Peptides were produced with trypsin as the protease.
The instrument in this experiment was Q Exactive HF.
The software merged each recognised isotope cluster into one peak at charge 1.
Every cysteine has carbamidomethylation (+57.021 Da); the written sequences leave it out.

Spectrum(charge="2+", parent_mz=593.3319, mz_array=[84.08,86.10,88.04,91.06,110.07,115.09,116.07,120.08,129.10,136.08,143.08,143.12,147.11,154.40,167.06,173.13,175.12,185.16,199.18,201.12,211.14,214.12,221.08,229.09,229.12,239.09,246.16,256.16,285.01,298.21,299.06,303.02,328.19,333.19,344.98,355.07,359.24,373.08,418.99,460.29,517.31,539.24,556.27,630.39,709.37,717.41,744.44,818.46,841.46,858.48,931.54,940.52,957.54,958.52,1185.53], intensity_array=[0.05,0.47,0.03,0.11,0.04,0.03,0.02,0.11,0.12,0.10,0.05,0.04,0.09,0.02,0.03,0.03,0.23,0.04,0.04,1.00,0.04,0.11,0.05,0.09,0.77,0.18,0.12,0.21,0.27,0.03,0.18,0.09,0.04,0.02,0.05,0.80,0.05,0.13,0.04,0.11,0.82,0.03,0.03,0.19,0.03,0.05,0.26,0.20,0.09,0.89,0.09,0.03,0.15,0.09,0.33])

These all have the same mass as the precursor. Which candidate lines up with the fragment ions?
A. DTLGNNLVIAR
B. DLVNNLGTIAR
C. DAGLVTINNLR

Final answer: B, DLVNNLGTIAR.

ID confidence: very strong, 99%
Labelled peaks: 201.12 is a(2) | 858.48 is y(8) | 517.31 is y(5) | 229.12 is b(2) | 86.10 is Imm-L/I | 744.44 is y(7) | 175.12 is y(1) | 630.39 is y(6) | 957.54 is y(9) | 246.16 is y(2) | 214.12 is internal VN | 460.29 is y(4) | 841.46 is y(8)-NH3 | 229.09 is internal NN | 359.24 is y(3) | 328.19 is b(3) | 88.04 is a(1) | 556.27 is b(5) | 539.24 is b(5)-NH3